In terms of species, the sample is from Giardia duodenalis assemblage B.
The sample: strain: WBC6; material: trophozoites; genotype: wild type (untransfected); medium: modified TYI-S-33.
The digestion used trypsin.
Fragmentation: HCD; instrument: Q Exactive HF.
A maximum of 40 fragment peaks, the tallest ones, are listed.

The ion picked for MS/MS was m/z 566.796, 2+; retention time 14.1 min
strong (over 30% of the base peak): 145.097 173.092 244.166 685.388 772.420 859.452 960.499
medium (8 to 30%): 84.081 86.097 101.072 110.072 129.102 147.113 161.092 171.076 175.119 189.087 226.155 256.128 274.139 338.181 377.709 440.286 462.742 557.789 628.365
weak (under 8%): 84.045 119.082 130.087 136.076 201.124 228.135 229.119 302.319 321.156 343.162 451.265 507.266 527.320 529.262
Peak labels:
y1 +K	147.113
y2 +P	244.166
y4 +PV	440.286
y5 +S	527.320
y6 +T	628.365
y7 +G	685.388
y8 +S	772.420
y9 +S	859.452
y10 +T	960.499
b2 +TA	173.092
b3 +T	274.139
y1-H2O	129.102
y1-NH3	130.087
y2-H2O	226.155
y8-H2O++	377.709
y11-H2O++	507.266
b3-H2O	256.128
b4-H2O	343.162
a2	145.097
precursor-H2O++	557.789
int TS-CO	161.092
int TS-H2O	171.076
int TS	189.087
imm. K-NH3	84.081
Suggested sequence: TATSSGTSPVPK (prob. 99%)
Chemical formula: C47H81N13O19
Share of listed intensity explained: 81%
Cleavages seen: 9 of 11
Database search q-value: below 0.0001
Neutral mass: 1131.577 Da
Order not fixed by the main ion series: T1-A2, P9-V10